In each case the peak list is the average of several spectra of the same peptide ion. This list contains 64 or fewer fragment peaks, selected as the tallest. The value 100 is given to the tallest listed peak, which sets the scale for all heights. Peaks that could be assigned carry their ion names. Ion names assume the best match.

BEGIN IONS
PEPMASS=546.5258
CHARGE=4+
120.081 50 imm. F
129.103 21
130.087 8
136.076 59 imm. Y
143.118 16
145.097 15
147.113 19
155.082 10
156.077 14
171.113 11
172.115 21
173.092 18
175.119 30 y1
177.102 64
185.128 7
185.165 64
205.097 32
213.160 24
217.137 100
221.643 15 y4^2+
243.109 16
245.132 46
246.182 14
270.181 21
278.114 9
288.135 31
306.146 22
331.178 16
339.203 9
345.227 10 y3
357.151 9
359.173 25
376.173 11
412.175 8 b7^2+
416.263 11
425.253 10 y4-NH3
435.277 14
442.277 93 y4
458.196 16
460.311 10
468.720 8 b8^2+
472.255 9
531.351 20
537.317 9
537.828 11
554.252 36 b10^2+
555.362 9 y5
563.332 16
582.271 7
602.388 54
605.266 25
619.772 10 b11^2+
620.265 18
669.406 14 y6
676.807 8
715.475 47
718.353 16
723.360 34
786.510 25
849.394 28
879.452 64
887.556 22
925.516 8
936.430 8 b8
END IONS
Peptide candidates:
- NSHEFHAINGMIYNLPGLR | 0.99
Mods: none
Chemical formula: C97H147N29O27S
Calculated mass: 2182.0742 Da
Bond coverage: 9 of 18
Order not fixed by the main ion series: N1-A7, N9-G10, I12-Y13, G17-L18

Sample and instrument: The sample was taken from Escherichia coli. Note that fragmentation was by HCD.